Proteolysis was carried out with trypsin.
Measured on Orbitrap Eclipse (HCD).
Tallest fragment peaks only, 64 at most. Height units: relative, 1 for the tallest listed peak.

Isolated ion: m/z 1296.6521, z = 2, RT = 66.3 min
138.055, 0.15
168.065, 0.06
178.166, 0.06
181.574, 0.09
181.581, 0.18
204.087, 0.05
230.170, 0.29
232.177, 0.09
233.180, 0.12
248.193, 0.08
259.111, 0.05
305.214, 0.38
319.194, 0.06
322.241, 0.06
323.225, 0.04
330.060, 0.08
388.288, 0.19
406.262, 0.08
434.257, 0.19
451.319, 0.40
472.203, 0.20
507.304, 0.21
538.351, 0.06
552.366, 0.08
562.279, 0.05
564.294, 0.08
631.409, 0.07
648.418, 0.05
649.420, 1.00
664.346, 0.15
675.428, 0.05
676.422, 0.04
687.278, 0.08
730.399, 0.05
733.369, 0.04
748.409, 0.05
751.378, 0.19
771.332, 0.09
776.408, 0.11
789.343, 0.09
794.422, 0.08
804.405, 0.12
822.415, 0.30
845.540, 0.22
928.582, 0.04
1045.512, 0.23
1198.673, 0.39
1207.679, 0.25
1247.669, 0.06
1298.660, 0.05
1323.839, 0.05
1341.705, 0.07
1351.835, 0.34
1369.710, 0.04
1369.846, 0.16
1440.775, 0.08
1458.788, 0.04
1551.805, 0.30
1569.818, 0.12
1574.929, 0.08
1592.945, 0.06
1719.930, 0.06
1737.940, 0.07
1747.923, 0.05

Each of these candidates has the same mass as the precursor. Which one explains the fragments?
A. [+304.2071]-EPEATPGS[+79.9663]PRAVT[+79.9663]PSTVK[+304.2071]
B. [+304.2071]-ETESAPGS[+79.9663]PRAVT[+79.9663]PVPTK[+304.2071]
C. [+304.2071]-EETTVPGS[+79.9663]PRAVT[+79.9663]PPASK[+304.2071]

The answer is B, [+304.2071]-ETESAPGS[+79.9663]PRAVT[+79.9663]PVPTK[+304.2071]. Ion matches (b and y): 2 for A, 8 for B and 4 for C.

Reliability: 99%
Annotated peaks: {"451.319": "y1", "552.366": "y2", "649.420": "y3", "845.540": "y5", "434.257": "b1", "664.346": "b3", "751.378": "b4", "822.415": "b5", "631.409": "y3-H2O", "928.582": "y6-H3PO4", "1351.835": "y10-H3PO4", "676.422": "y10-H3PO4^2", "733.369": "b4-H2O", "804.405": "b5-H2O", "1045.512": "b8-H3PO4", "1298.660": "b10-H3PO4", "1369.710": "b11-H3PO4", "406.262": "a1", "507.304": "a2", "794.422": "a5", "1247.669": "precursor-H3PO4^2", "305.214": "intact tag"}